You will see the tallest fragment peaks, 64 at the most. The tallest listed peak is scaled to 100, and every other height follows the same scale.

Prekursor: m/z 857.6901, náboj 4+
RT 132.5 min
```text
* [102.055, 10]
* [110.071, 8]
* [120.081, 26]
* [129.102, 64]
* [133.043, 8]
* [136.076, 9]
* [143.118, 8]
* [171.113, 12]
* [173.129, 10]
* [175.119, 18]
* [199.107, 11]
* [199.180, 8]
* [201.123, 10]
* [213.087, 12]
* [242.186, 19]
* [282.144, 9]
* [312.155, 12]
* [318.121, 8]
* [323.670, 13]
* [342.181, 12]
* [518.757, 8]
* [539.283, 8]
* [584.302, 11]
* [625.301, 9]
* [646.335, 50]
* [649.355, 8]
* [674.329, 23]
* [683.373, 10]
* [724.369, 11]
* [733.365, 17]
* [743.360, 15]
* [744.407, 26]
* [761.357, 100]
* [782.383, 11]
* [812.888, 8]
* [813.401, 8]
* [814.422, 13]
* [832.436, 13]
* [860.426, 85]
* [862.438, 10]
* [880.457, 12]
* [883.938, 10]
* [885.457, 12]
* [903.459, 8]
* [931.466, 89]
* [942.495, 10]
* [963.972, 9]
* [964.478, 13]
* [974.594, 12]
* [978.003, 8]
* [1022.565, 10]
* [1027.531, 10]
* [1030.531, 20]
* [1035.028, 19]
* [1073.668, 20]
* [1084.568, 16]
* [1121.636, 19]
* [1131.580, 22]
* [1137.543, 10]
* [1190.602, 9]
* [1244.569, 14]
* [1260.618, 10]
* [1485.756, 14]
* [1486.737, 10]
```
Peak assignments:
761.357 y6
931.466 y8
860.426 y7
646.335 y5
120.081 immonium F
1131.580 y10
1030.531 y9
1035.028 b20^2
242.186 b2
1121.636 b11
175.119 y1
1084.568 b21^2
1485.756 b14
323.670 y5^2
213.087 int. S[+27.9949]P
171.113 int. VA
312.155 int. VS[+27.9949]P
342.181 int. PPF
584.302 int. PTTVAN
199.107 int. PT
1260.618 y11
201.123 int. TV
173.129 int. TV-CO
1022.565 b10
102.055 immonium E
942.495 b18^2
1190.602 b23-H2O^2
625.301 int. PPFPAD
143.118 int. VA-CO
133.043 immonium C(cam)
539.283 int. PADVGV
978.003 b19^2
318.121 y2-NH3
Rank 1: LKPPFPADVGVFGC[+57.0215]PTTVANVETVAVS[+27.9949]PTIC[+57.0215]R
Posterior probability: 0.35
Observed mass: 3426.731 Da

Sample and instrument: Species sampled: Mus musculus. The sample: genotype: wild type; material: heart; extract: integral membrane fraction (carbonate-extracted); time: adult. The peptides come from proteins digested with trypsin.